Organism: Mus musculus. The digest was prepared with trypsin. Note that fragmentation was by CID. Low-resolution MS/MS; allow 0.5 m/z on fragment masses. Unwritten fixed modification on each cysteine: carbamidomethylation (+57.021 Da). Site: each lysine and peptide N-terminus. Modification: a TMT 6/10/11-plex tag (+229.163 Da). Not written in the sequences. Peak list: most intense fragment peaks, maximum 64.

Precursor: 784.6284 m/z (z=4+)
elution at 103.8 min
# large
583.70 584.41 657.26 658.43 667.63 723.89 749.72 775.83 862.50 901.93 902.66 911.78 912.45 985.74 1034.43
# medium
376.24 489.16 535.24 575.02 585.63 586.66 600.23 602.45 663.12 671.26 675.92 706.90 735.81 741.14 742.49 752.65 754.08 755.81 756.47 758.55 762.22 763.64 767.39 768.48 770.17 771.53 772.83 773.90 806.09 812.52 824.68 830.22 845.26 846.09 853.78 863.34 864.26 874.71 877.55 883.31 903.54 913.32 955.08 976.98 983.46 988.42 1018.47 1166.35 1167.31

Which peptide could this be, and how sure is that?
VGVDPDQETYINYVFPCFDSAQSVR
Confidence: firm, 99%
Could also be: none close

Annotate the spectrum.
ion	m/z
y4	489.16
y7	762.22
y10	1166.35
y10++	583.70
y11++	657.26
y12++	706.90
y14++	845.26
y15++	901.93
y16++	983.46
b4	600.23
b6	812.52
b13++	862.50
b14++	911.78
b15++	985.74
y9++ or b8++	535.24
y17++ or b16++	1034.43
y10 iso1	1167.31